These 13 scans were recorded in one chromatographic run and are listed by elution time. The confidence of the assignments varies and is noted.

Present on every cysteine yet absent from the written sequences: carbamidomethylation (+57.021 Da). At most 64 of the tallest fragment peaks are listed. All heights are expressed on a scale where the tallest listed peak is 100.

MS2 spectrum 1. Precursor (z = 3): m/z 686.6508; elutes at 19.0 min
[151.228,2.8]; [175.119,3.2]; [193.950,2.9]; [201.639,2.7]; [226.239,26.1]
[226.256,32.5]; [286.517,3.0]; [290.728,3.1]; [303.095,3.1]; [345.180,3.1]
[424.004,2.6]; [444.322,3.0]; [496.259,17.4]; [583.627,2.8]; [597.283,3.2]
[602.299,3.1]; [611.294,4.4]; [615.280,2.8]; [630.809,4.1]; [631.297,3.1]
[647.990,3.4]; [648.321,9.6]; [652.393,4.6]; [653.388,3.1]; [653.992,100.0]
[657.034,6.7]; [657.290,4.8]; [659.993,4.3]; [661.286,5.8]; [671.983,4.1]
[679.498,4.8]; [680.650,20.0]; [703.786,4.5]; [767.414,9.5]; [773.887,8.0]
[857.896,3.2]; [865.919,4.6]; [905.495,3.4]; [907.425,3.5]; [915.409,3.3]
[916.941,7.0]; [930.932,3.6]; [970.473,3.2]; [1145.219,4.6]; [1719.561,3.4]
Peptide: KTDS[Phospho]GKTGPDSHDQHVIR (high, 95%)
Calculated mass: 2056.9327 Da
Mass error: -1.1 ppm
Fragment assignments: 175.119 (y1) | 652.393 (y5) | 767.414 (y6) | 496.259 (y8++) | 602.299 (y10++) | 630.809 (y11++) | 773.887 (y14++) | 345.180 (b3) | 703.786 (b13++) | 865.919 (y16-H3PO4++) | 597.283 (b12-H3PO4++) | 653.992 (parent-H3PO4+++) | 680.650 (parent-H2O+++)

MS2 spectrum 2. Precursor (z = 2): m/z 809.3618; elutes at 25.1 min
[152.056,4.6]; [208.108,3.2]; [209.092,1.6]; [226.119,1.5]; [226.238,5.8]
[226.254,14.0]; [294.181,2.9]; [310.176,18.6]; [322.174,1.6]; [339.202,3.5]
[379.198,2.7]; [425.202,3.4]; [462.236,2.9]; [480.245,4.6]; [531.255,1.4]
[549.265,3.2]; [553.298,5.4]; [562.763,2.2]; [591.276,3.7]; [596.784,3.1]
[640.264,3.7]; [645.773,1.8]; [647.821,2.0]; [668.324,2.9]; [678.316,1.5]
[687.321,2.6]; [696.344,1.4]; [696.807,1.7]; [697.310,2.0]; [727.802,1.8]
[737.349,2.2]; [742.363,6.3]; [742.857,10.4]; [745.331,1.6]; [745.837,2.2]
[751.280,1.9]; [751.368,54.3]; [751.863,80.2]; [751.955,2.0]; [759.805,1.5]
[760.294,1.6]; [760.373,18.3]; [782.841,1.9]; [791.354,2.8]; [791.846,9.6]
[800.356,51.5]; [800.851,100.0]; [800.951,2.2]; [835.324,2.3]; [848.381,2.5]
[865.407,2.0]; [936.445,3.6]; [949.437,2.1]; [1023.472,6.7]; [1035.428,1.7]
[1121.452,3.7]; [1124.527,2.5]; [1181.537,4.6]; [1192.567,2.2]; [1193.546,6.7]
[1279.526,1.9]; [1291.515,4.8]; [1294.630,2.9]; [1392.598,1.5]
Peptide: QPIGTSAQS[Phospho]DKDYK (very high, 99%)
Calculated mass: 1616.7083 Da
Mass error: +0.4 ppm
Fragment assignments: 310.176 (y2) | 425.202 (y3) | 553.298 (y4) | 668.324 (y5) | 835.324 (y6) | 1121.452 (y9) | 1279.526 (y11) | 640.264 (y11++) | 1392.598 (y12) | 696.807 (y12++) | 745.331 (y13++) | 226.119 (b2) | 339.202 (b3) | 737.349 (y6-H3PO4) | 865.407 (y7-H3PO4) | 936.445 (y8-H3PO4) | 1023.472 (y9-H3PO4) | 1124.527 (y10-H3PO4) | 562.763 (y10-H3PO4++) | 1181.537 (y11-H3PO4) | 591.276 (y11-H3PO4++) | 1294.630 (y12-H3PO4) | 647.821 (y12-H3PO4++) | 696.344 (y13-H3PO4++) | 208.108 (b2-H2O) | 209.092 (b2-NH3) | 322.174 (b3-NH3) | 379.198 (b4-NH3) | 480.245 (b5-NH3) | 1291.515 (b12-NH3) | 645.773 (b12-H2O++) | 687.321 (b13-H3PO4++) | 727.802 (b13-NH3++) | 760.373 (parent-H3PO4++) | 800.356 (parent-H2O++) | 800.851 (parent-NH3++) | 697.310 (y12++ isotope) | 745.837 (y13++ isotope)

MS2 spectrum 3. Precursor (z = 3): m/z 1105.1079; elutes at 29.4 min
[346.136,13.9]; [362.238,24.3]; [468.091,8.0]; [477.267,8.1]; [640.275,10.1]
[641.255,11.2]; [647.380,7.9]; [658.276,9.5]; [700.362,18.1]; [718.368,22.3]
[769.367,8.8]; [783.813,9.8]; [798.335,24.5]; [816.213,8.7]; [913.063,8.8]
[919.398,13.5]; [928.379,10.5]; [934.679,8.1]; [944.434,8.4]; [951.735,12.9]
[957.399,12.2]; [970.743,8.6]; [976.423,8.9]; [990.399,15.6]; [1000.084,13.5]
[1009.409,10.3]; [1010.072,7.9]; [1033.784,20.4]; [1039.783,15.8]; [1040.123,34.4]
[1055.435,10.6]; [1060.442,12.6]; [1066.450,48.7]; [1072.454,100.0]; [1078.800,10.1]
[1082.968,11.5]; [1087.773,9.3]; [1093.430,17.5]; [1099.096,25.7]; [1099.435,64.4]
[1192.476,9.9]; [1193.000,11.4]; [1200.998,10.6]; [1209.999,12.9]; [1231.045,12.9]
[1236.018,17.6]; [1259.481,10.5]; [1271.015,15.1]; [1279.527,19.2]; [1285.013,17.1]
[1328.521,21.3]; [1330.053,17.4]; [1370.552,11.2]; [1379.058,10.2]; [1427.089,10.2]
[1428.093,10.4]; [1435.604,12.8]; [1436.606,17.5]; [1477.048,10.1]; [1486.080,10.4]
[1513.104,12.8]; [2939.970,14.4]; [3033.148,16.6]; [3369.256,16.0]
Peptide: GGSSGPNTSSSNNNVEEEDRVGSSS[Phospho]PGS[Phospho]DSKK (low, 45%); alternatively GGSSGPNTSSSNNNVEEEDRVGS[Phospho]SS[Phospho]PGSDSKK (very low, 15%); alternatively GGSSGPNTSSSNNNVEEEDRVGSS[Phospho]S[Phospho]PGSDSKK (very low, 10%); alternatively GGSSGPNTSSSNNNVEEEDRVGS[Phospho]SSPGS[Phospho]DSKK (very low, 10%)
Fragment assignments, assuming the first: 362.238 (y3) | 477.267 (y4) | 798.335 (y7) | 783.813 (y14++) | 1285.013 (y23++) | 1328.521 (y24++) | 1379.058 (y25++) | 1513.104 (y28++) | 346.136 (b5) | 658.276 (b8) | 700.362 (y7-H3PO4) | 928.379 (y17-H3PO4++) | 1236.018 (y23-H3PO4++) | 1279.527 (y24-H3PO4++) | 1330.053 (y25-H3PO4++) | 1370.552 (y25-NH3++) | 1435.604 (y27-H3PO4++) | 640.275 (b8-H2O) | 641.255 (b8-NH3) | 1072.454 (parent-H3PO4+++) | 1099.096 (parent-H2O+++) | 1099.435 (parent-NH3+++)

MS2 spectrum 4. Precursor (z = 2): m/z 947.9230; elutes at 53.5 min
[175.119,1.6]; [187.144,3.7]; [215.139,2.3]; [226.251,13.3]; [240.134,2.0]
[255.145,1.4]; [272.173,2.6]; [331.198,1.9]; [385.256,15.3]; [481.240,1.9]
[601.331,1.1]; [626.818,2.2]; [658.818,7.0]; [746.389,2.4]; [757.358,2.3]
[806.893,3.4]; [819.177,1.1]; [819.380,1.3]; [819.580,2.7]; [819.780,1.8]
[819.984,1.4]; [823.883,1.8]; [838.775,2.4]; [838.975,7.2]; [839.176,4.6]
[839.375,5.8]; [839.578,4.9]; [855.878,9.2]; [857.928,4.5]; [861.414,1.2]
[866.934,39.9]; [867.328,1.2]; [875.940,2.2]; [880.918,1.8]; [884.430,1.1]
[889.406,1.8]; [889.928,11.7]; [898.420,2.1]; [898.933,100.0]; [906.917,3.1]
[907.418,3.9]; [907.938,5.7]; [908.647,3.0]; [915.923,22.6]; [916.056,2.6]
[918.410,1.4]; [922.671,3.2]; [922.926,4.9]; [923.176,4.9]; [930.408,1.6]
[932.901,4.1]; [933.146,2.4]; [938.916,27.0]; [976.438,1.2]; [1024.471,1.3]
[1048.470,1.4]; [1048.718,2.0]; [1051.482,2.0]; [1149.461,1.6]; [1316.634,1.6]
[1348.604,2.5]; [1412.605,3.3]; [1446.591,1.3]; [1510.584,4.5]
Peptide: SPVQS[Phospho]PSRDDM[Oxidation]VDLPR (very high, 99%)
Calculated mass: 1893.8292 Da
Mass error: +1.2 ppm
Fragment assignments: 175.119 (y1) | 272.173 (y2) | 385.256 (y3) | 746.389 (y6) | 861.414 (y7) | 976.438 (y8) | 1316.634 (y11) | 658.818 (y11++) | 855.878 (y14++) | 1149.461 (b10) | 1510.584 (b13) | 255.145 (y2-NH3) | 626.818 (y11-CH4SO++) | 757.358 (y13-H3PO4++) | 806.893 (y14-H3PO4++) | 823.883 (y14-CH4SO++) | 481.240 (b5-H3PO4) | 1051.482 (b10-H3PO4) | 1412.605 (b13-H3PO4) | 1446.591 (b13-CH4SO) | 898.933 (parent-H3PO4++) | 915.923 (parent-CH4SO++) | 938.916 (parent-H2O++)

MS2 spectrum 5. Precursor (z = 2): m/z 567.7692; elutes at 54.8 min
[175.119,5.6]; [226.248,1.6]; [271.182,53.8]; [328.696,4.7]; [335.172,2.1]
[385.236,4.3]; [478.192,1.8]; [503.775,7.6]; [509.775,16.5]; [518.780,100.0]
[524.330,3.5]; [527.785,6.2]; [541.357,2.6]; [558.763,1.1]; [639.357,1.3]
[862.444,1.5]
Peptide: [Gln->pyro-Glu]-QSS[Phospho]LDPIRR (low, 60%); alternatively [Gln->pyro-Glu]-QS[Phospho]SLDPIRR (low, 40%)
Fragment assignments, assuming the first: 175.119 (y1) | 541.357 (y4) | 271.182 (y4++) | 328.696 (y5++) | 385.236 (y6++) | 524.330 (y4-NH3) | 639.357 (y5-NH3) | 862.444 (b8-H3PO4) | 518.780 (parent-H3PO4++) | 558.763 (parent-H2O++)

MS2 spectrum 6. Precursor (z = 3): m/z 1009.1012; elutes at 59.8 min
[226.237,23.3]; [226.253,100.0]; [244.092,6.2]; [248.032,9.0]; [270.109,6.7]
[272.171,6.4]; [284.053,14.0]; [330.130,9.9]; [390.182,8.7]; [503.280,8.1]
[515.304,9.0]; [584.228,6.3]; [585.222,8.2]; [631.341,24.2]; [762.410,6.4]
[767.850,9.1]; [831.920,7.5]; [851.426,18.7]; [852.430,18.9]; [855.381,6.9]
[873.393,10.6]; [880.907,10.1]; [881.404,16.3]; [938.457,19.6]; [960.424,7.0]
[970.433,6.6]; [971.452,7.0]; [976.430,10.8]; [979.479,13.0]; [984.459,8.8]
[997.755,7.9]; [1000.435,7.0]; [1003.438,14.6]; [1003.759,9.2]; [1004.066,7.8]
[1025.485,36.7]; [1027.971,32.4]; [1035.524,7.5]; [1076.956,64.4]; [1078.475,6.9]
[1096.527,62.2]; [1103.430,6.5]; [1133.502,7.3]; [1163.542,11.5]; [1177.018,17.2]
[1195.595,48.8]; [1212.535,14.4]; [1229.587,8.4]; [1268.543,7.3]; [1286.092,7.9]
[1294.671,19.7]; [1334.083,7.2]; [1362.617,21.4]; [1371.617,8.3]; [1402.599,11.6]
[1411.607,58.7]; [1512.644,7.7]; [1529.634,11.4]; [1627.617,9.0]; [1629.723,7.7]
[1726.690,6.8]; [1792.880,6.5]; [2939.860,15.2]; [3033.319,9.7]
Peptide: EASANEASLPQS[Phospho]PEPVSASEANPS[Phospho]PSRR (moderate, 80%)
Fragment assignments: 515.304 (y4) | 390.182 (y6++) | 767.850 (y14++) | 880.907 (y16++) | 1076.956 (y19++) | 1133.502 (y20++) | 1177.018 (y21++) | 1212.535 (y22++) | 1334.083 (y24++) | 873.393 (b9) | 831.920 (y16-H3PO4++) | 1027.971 (y19-H3PO4++) | 1163.542 (y22-H3PO4++) | 1268.543 (y23-NH3++) | 270.109 (b3-H2O) | 584.228 (b6-H2O) | 585.222 (b6-NH3) | 855.381 (b9-H2O) | 1003.438 (parent-NH3+++) | 881.404 (y16++ isotope)

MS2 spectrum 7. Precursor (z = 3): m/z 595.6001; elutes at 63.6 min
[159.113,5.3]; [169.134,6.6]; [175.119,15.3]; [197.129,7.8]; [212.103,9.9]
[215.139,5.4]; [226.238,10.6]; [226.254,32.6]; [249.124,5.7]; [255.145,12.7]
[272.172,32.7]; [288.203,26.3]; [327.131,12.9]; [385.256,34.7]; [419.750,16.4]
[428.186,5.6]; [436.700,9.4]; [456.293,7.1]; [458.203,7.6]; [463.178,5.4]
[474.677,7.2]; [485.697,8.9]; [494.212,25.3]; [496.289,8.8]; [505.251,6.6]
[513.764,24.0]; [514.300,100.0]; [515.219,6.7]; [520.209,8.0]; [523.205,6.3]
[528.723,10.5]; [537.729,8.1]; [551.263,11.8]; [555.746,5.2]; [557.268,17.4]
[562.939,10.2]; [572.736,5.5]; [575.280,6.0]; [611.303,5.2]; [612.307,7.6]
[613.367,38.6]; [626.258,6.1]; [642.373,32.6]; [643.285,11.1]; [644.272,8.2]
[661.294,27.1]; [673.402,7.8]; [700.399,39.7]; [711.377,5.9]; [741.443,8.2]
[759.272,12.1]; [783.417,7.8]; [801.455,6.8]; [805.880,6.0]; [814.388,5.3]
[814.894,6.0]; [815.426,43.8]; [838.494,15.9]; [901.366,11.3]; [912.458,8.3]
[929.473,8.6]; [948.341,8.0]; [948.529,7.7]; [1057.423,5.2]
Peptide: S[Phospho]SDKFNPNDSVEIPR (low, 55%); alternatively SS[Phospho]DKFNPNDSVEIPR (low, 45%)
Fragment assignments, assuming the first: 175.119 (y1) | 272.172 (y2) | 385.256 (y3) | 514.300 (y4) | 613.367 (y5) | 700.399 (y6) | 815.426 (y7) | 929.473 (y8) | 513.764 (y9++) | 759.272 (b6) | 255.145 (y2-NH3) | 496.289 (y4-H2O) | 505.251 (y9-NH3++) | 661.294 (b6-H3PO4) | 436.700 (b8-H3PO4++) | 494.212 (b9-H3PO4++) | 537.729 (b10-H3PO4++) | 562.939 (parent-H3PO4+++) | 212.103 (NP internal) | 327.131 (PND internal)

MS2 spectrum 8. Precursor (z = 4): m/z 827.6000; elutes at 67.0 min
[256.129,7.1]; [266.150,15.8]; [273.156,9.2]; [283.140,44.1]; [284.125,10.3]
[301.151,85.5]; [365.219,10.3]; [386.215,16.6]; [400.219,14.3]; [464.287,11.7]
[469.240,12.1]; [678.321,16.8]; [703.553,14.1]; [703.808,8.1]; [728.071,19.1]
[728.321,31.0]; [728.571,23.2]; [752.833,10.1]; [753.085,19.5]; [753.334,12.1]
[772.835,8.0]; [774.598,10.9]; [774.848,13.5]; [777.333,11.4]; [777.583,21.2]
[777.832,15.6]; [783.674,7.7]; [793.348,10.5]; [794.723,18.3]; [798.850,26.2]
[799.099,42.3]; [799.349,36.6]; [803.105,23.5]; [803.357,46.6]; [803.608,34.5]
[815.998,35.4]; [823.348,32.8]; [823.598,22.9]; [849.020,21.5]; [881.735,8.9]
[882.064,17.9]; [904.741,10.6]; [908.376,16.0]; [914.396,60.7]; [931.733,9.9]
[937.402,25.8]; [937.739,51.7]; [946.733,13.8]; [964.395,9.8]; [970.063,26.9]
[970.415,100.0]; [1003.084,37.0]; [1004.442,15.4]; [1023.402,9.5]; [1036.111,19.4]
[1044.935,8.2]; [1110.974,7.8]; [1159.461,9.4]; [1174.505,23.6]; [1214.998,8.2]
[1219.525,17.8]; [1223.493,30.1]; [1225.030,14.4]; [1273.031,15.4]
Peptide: NSVVS[Phospho]PVVGAGGDSSKEDRS[Phospho]PVDDDYEPNR (moderate, 65%); alternatively NSVVS[Phospho]PVVGAGGDSS[Phospho]KEDRSPVDDDYEPNR (very low, 15%); alternatively NSVVS[Phospho]PVVGAGGDS[Phospho]SKEDRSPVDDDYEPNR (very low, 10%)
Fragment assignments, assuming the first: 386.215 (y3) | 678.321 (y5) | 793.348 (y6) | 908.376 (y7) | 1023.402 (y8) | 1159.461 (y20++) | 1223.493 (y22++) | 815.998 (y22+++) | 1273.031 (y23++) | 849.020 (y23+++) | 914.396 (y25+++) | 970.063 (y26+++) | 1003.084 (y27+++) | 1036.111 (y28+++) | 777.333 (y28++++) | 301.151 (b3) | 400.219 (b4) | 1219.525 (b13) | 1044.935 (b20++) | 1174.505 (y22-H3PO4++) | 283.140 (b3-H2O) | 284.125 (b3-NH3) | 469.240 (b5-H3PO4) | 752.833 (b16-NH3++) | 273.156 (a3) | 803.105 (parent-H3PO4++++) | 823.348 (parent-NH3++++) | 753.334 (b16-NH3++ isotope) | 777.583 (y28++++ isotope) | 777.832 (y28++++ 2nd isotope) | 803.357 (parent-H3PO4++++ isotope) | 803.608 (parent-H3PO4++++ 2nd isotope) | 823.598 (parent-NH3++++ isotope)

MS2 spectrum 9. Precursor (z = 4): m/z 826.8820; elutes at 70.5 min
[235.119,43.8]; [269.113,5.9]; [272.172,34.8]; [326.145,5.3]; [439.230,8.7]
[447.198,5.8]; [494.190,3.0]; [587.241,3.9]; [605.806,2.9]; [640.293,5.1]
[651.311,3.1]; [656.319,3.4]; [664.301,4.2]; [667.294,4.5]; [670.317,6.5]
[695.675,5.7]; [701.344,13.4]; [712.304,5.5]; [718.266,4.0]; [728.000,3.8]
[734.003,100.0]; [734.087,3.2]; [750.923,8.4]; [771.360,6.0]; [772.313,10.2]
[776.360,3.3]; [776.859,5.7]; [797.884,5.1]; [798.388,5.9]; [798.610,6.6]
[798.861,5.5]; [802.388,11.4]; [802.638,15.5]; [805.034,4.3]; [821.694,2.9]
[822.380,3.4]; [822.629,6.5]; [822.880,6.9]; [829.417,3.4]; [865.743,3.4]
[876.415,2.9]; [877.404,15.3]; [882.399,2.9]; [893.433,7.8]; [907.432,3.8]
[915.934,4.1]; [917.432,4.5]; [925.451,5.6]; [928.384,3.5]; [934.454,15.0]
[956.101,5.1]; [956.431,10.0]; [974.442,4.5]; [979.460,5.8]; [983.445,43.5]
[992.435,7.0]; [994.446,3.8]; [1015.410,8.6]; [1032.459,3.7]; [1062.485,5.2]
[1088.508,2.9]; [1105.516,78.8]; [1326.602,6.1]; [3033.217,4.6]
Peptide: IPNNPDLEPDPHPDPDSKPTLSTDSVSS[Phospho]PR (low, 55%); alternatively IPNNPDLEPDPHPDPDSKPTLSTDS[Phospho]VSSPR (very low, 20%); alternatively IPNNPDLEPDPHPDPDSKPTLSTDSVS[Phospho]SPR (very low, 15%)
Fragment assignments, assuming the first: 272.172 (y2) | 712.304 (y6) | 928.384 (y8) | 1015.410 (y9) | 1326.602 (y12) | 771.360 (y14++) | 877.404 (y16++) | 983.445 (y18++) | 734.003 (y20+++) | 798.610 (y29++++) | 439.230 (b4) | 651.311 (b6) | 893.433 (b8) | 1105.516 (b10) | 670.317 (b12++) | 776.360 (b14++) | 882.399 (b16++) | 917.432 (y9-H3PO4) | 934.454 (y18-H3PO4++) | 974.442 (y18-H2O++) | 876.415 (b8-NH3) | 802.388 (parent-H3PO4++++) | 822.380 (parent-H2O++++) | 822.629 (parent-NH3++++) | 235.119 (PH internal) | 326.145 (PNN internal) | 447.198 (PDPH internal) | 640.293 (PDPDSK internal) | 667.294 (PDLEPD internal) | 776.859 (b14++ isotope) | 798.861 (y29++++ isotope) | 802.638 (parent-H3PO4++++ isotope) | 822.880 (parent-NH3++++ isotope)

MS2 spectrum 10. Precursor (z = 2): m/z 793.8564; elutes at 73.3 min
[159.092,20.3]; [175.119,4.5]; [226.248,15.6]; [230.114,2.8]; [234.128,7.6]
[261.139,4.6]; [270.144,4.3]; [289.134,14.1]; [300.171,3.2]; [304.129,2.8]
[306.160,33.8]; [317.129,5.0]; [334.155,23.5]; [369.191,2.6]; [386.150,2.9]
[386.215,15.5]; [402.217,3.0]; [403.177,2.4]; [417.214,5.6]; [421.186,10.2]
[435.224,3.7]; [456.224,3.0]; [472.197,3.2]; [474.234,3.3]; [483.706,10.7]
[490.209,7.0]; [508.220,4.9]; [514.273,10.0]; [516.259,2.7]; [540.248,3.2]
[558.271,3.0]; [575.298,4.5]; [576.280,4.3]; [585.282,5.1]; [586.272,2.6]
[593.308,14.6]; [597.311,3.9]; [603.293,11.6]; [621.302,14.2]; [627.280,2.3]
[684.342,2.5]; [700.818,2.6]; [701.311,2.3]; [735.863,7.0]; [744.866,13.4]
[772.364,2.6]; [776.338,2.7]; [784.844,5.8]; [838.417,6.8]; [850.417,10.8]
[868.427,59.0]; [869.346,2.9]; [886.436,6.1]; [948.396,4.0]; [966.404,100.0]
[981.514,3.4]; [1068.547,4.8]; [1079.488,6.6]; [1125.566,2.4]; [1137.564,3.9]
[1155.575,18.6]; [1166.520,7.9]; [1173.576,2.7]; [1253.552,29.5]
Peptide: WFSSLPSST[Phospho]QPNR (low, 60%); alternatively WFSSLPSS[Phospho]TQPNR (very low, 30%); alternatively WFSSLPS[Phospho]STQPNR (very low, 5%)
Fragment assignments, assuming the first: 175.119 (y1) | 386.215 (y3) | 514.273 (y4) | 869.346 (y7) | 966.404 (y8) | 483.706 (y8++) | 1079.488 (y9) | 540.248 (y9++) | 1166.520 (y10) | 1253.552 (y11) | 627.280 (y11++) | 700.818 (y12++) | 334.155 (b2) | 421.186 (b3) | 508.220 (b4) | 621.302 (b5) | 369.191 (y3-NH3) | 597.311 (y5-H3PO4) | 684.342 (y6-H3PO4) | 868.427 (y8-H3PO4) | 948.396 (y8-H2O) | 981.514 (y9-H3PO4) | 1068.547 (y10-H3PO4) | 1155.575 (y11-H3PO4) | 403.177 (b3-H2O) | 490.209 (b4-H2O) | 603.293 (b5-H2O) | 306.160 (a2) | 593.308 (a5) | 744.866 (parent-H3PO4++) | 784.844 (parent-H2O++) | 435.224 (FSSL internal) | 159.092 (imm. W)

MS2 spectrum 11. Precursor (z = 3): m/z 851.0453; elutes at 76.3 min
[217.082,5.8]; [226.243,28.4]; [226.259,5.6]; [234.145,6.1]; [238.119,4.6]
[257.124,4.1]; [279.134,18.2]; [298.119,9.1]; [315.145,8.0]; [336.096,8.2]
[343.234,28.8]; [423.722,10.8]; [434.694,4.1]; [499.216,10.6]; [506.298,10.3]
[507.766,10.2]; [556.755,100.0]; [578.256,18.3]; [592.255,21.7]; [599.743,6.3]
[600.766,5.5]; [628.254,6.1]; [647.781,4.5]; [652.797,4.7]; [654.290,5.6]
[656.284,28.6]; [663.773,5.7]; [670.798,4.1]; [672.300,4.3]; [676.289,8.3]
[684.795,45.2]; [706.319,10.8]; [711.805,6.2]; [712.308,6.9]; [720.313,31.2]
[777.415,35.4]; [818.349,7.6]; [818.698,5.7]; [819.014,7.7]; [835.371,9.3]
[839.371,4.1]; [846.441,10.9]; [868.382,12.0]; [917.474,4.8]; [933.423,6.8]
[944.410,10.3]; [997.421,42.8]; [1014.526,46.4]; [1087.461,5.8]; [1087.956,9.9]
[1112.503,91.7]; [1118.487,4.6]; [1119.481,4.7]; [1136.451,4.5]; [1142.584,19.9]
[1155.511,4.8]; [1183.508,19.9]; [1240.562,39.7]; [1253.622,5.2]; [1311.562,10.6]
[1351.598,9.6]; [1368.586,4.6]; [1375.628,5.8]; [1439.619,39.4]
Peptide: IGGPHGM[Oxidation]AMEWQGAPAS[Phospho]PSSYPVK (low, 50%); alternatively IGGPHGMAM[Oxidation]EWQGAPAS[Phospho]PSSYPVK (very low, 35%)
Fragment assignments, assuming the first: 343.234 (y3) | 506.298 (y4) | 777.415 (y7) | 944.410 (y8) | 1112.503 (y10) | 556.755 (y10++) | 1240.562 (y12) | 868.382 (b9) | 434.694 (b9++) | 997.421 (b10) | 499.216 (b10++) | 1183.508 (b11) | 592.255 (b11++) | 1311.562 (b12) | 656.284 (b12++) | 1368.586 (b13) | 684.795 (b13++) | 1439.619 (b14) | 720.313 (b14++) | 846.441 (y8-H3PO4) | 423.722 (y8-H3PO4++) | 917.474 (y9-H3PO4) | 1014.526 (y10-H3PO4) | 507.766 (y10-H3PO4++) | 1142.584 (y12-H3PO4) | 1351.598 (y13-NH3) | 933.423 (b10-CH4SO) | 676.289 (b13-NH3++) | 1375.628 (b14-CH4SO) | 711.805 (b14-NH3++) | 1155.511 (a11) | 257.124 (QGA internal) | 315.145 (WQ internal) | 336.096 (PAS[Phospho] internal) | 712.308 (b14-NH3++ isotope)

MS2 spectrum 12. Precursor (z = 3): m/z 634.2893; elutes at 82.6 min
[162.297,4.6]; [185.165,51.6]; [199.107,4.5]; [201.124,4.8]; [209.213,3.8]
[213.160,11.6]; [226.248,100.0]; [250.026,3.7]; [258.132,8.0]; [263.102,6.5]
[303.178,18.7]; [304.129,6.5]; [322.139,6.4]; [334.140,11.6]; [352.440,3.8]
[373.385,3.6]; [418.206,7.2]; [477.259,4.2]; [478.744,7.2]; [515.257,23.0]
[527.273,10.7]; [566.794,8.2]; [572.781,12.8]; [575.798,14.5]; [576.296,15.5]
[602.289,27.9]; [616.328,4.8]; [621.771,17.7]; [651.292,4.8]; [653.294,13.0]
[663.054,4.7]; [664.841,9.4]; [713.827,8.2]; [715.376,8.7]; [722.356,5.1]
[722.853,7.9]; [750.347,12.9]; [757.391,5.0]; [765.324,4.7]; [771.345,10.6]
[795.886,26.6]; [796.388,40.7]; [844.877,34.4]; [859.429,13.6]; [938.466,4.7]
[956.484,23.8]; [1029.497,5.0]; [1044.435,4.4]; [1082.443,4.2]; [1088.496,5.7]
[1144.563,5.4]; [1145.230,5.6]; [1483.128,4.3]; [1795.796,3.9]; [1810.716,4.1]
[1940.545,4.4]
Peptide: SSFVS[Phospho]YPPPGSISPDQR (high, 85%); alternatively S[Phospho]SFVSYPPPGSISPDQR (very low, 5%)
Calculated mass: 1899.8404 Da
Mass error: +3.0 ppm
Fragment assignments, assuming the first: 303.178 (y2) | 418.206 (y3) | 515.257 (y4) | 258.132 (y4++) | 602.289 (y5) | 715.376 (y6) | 859.429 (y8) | 956.484 (y9) | 478.744 (y9++) | 527.273 (y10++) | 575.798 (y11++) | 322.139 (b3) | 938.466 (y9-H2O) | 566.794 (y11-H2O++) | 1795.796 (y16-H2O) | 304.129 (b3-H2O) | 653.294 (b6-H3PO4) | 750.347 (b7-H3PO4) | 1088.496 (b11-H3PO4) | 576.296 (y11++ isotope)

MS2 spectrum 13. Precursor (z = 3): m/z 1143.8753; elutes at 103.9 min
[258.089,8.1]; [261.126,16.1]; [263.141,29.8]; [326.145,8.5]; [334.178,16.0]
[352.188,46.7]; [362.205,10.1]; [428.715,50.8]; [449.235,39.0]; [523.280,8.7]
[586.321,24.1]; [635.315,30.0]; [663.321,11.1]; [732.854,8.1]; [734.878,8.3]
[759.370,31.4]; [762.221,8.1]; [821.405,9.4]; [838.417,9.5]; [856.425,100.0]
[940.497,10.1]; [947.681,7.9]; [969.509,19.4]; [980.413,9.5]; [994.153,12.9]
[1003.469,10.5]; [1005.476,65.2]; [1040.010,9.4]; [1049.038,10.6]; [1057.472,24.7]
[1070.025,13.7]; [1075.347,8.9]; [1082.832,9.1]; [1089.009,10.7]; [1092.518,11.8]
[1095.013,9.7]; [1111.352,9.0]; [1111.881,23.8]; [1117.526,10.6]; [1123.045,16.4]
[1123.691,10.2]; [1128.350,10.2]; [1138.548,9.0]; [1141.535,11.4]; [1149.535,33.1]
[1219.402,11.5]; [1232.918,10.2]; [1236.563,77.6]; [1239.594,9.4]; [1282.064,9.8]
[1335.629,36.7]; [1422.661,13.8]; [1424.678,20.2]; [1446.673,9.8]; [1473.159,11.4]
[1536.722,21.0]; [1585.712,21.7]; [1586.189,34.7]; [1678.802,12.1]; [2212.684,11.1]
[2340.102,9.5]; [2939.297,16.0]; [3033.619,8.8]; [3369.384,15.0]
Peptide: GKLEASPS[Phospho]FSLLNAQQSQQVSGSPSWWSQSK (low, 50%); alternatively GKLEASPSFS[Phospho]LLNAQQSQQVSGSPSWWSQSK (very low, 35%)
Fragment assignments, assuming the first: 362.205 (y3) | 449.235 (y4) | 635.315 (y5) | 821.405 (y6) | 1005.476 (y8) | 1092.518 (y9) | 1149.535 (y10) | 1236.563 (y11) | 1335.629 (y12) | 1678.802 (y15) | 1003.469 (y18++) | 1422.661 (y25++) | 586.321 (b6) | 1424.678 (b13) | 1446.673 (y13-NH3) | 980.413 (b9-NH3) | 1089.009 (b20-NH3++)

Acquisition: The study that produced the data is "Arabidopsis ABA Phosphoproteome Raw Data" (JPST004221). Species: Arabidopsis thaliana. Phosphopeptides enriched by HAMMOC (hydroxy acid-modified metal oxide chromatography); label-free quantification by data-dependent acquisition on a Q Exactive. The sample: strain: Col-0; genotype: wild type; material: root; treatment: abscisic acid (ABA); dose: 50 µM; time: 0 min; extract: phosphopeptide enrichment (HAMMOC). For digestion, trypsin was used. Note that the data were acquired on Q Exactive with HCD fragmentation.